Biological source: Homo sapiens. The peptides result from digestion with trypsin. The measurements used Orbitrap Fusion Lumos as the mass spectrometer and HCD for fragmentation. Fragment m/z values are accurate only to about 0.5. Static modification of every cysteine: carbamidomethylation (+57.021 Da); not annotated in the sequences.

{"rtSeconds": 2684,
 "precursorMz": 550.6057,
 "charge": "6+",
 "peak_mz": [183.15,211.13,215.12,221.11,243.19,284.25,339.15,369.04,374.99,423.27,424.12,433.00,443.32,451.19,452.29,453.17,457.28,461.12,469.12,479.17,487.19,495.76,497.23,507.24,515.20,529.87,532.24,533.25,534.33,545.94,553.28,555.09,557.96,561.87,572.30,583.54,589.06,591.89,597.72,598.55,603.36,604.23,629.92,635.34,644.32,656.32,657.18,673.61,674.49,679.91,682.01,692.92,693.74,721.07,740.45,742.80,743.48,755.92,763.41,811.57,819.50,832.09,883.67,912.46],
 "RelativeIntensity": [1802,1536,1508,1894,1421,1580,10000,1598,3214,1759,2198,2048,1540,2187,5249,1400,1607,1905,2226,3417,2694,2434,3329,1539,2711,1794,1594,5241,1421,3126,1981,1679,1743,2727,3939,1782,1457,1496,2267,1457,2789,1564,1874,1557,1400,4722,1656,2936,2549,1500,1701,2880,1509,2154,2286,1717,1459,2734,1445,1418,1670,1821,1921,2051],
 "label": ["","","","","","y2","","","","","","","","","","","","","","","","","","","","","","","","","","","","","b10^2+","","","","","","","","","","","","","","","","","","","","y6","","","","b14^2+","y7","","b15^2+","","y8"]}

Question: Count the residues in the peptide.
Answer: 30 residues in total.

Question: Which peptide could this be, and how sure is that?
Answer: SGLDHKFQDDPDGLHQLDGTPLTAEDIVHK - very strong, 99%

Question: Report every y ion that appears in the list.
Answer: y2, y6, y7 and y8.

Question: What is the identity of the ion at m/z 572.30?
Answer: The peak at m/z 572.30 belongs to b10^2+, i.e. the first 10 residues (SGLDHKFQDD), charge 2+.

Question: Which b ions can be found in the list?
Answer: b10, b14 and b15.